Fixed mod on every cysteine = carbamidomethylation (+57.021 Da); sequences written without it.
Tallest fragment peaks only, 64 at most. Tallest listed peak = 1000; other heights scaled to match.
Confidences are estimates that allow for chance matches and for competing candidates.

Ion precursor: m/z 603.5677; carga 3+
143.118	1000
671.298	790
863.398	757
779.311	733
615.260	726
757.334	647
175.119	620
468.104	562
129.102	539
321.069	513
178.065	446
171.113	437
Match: CCM(ox)LGNAAHCEQADR
How sure: low, 60%
Close rivals: none of these, low, 40%
Interpreted peaks:
143.118	1000 unknown
671.298	790 y12 2+
863.398	757 unknown
779.311	733 unknown
615.260	726 unknown
757.334	647 unknown
175.119	620 y1
468.104	562 b3
129.102	539 unknown
321.069	513 b2
178.065	446 unknown
171.113	437 unknown

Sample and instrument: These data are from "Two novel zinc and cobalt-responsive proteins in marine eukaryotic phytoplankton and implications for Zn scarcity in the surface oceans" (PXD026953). The study asks how marine diatoms respond at the proteome level to scarce zinc and cobalt, and identifies two Zn/Co responsive proteins (ZCRP-A and ZCRP-B). In this dataset, Thalassiosira pseudonana cultures grown with added zinc (no cobalt) or with a range of added cobalt (no zinc) were analysed by label-free global proteomics. Experimental condition: organism: Thalassiosira pseudonana; strain: CCMP1335; material: whole cells; treatment: zinc added (no cobalt); time: log phase; medium: EDTA-buffered trace metal seawater medium. Protease: trypsin. The instrument was Q Exactive.